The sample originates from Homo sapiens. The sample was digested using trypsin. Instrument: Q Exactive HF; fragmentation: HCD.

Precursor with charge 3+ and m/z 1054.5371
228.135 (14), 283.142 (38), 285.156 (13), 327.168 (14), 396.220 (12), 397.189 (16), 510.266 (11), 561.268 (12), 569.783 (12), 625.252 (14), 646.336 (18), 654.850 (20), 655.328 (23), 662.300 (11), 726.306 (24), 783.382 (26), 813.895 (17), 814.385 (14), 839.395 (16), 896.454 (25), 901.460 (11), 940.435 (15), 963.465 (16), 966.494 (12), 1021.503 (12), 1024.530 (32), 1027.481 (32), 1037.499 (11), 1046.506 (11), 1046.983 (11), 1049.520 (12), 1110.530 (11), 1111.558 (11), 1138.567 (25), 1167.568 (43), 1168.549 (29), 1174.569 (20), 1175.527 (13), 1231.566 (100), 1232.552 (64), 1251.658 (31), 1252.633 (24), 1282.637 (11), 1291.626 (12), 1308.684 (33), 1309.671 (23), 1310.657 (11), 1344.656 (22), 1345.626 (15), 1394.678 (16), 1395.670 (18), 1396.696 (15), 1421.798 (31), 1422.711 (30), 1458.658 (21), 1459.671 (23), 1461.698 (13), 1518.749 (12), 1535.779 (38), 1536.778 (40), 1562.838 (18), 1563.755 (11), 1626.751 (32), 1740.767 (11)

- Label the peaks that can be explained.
  1231.57: y(11), 1167.57: y(11)-CH4SO, 1536.78: b(13)+i, 283.14: internal NPA, 1535.78: b(13), 1308.68: b(11), 1626.75: y(15), 1024.53: b(8), 1027.48: y(9), 1251.66: b(10), 783.38: b(6), 896.45: b(7), 1138.57: b(9), 726.31: y(6), 655.33: b(5), 1459.67: y(13)+i, 1344.66: y(12), 1458.66: y(13), 654.85: b(11)^2, 646.34: b(11)-NH3^2, 813.90: y(15)^2, 963.47: y(9)-CH4SO, 839.40: y(7), 397.19: internal NPAN, 940.44: y(8), 228.14: internal NL, 625.25: y(5), 285.16: internal NLG, 1518.75: b(13)-NH3, 1291.63: b(11)-NH3, 561.27: b(9)-NH3^2, 569.78: b(9)^2, 1310.66: y(24)^2, 1111.56: b(20)^2, 662.30: y(6)-CH4SO

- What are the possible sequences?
  #1 FQEHLQLQNLGINPANIGFSTLTM(ox)ESDK 0.99

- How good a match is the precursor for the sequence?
  Against the calculated m/z of 1054.5239, the error is +12.5 ppm.